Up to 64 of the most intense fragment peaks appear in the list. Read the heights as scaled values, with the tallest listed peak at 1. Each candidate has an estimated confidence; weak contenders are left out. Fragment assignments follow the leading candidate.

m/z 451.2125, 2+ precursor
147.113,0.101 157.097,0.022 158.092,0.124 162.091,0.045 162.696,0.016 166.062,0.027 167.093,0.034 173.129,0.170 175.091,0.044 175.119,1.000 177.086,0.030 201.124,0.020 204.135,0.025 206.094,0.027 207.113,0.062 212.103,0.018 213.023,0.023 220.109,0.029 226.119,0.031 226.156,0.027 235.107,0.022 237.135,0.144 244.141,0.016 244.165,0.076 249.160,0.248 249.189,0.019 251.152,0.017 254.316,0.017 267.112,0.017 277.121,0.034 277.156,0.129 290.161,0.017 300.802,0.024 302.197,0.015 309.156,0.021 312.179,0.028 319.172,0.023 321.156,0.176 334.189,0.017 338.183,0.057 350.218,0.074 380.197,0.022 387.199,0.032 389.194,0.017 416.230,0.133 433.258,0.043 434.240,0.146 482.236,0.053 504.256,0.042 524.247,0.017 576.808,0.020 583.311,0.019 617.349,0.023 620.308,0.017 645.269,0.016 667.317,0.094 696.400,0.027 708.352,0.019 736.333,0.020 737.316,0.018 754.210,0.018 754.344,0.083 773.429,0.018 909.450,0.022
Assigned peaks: y1 (175.12) | y3 (319.17) | y4 (482.24) | y6 (667.32) | y7 (754.34) | b2 (235.11) | y1-17 (158.09) | y7-18 (736.33) | y7-17 (737.32) | a2 (207.11)
Best hit: FSGQYSGR
Estimated confidence: 0.95
Competing matches: n/a
Mods: none; Monoisotopic mass: 900.4090 Da; Matched intensity: 38%; Bond coverage: 5 of 7; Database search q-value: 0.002; Neutral mass: 900.410 Da; Order not fixed by the main ion series: G3-Q4, S6-G7

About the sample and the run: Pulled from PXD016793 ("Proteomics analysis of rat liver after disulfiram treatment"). organism=Rattus norvegicus. Recorded for this sample: strain: Sprague-Dawley; material: liver; treatment: none (standard diet alone); dose: 0 mg/kg body weight; medium: standard diet; time: 12 weeks. The digestion used trypsin. Instrument = Q Exactive; fragmentation = HCD.